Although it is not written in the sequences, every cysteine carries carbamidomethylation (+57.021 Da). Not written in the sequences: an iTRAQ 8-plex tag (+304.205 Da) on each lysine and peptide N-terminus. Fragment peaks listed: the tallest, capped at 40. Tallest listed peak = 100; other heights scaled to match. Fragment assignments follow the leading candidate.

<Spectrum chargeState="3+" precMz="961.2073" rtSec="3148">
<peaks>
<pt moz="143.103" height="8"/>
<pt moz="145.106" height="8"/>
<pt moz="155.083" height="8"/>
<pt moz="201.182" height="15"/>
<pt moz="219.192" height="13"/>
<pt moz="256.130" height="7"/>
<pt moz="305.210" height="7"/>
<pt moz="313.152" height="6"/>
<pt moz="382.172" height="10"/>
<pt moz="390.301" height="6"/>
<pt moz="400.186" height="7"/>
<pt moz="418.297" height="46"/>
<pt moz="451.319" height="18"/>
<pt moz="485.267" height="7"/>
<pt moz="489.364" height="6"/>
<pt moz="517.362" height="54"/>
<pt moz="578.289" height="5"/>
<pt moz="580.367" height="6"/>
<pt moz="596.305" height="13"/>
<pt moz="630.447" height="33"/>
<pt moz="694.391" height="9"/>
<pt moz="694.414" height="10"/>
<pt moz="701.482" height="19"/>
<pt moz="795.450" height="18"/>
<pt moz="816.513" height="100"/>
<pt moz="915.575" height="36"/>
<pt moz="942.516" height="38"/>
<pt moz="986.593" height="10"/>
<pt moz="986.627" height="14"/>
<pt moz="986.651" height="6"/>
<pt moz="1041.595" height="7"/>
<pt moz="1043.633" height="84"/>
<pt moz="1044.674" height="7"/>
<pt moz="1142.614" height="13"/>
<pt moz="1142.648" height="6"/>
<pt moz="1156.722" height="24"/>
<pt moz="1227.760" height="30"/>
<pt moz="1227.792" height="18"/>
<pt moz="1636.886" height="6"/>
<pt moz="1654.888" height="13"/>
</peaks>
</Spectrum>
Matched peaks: y1 (451.32) | y2 (580.37) | y3 (694.41) | y4 (795.45) | y5 (942.52) | y6 (1041.60) | y7 (1142.65) | y13 (1654.89) | b1 (418.30) | b2 (517.36) | b3 (630.45) | b4 (701.48) | b5 (816.51) | b6 (915.58) | b7 (986.63) | b8 (1043.63) | b9 (1156.72) | b10 (1227.76) | y13-18 (1636.89) | a1 (390.30) | a2 (489.36) | int PG (155.08) | int PGT (256.13) | int PGTG (313.15) | int PGTGS (400.19) | intact tag (305.21)
Sequences that fit: {"LVIADVAGLAPGTGSLTVFTNEK": 0.99}
Theoretical neutral mass: 2880.6422 Da
Mass error: -14.6 ppm
Precursor neutral mass: 2880.600 Da
Order not fixed by the main ion series: P11-L16

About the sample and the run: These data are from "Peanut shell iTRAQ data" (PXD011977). Sample organism: Arachis hypogaea. Experimental condition: run type: fraction series; material: shell; extract: high-pH reversed-phase peptide fraction; itraq channels: mixed treatment conditions. Proteins were digested with trypsin. The instrument in this experiment was TripleTOF 5600.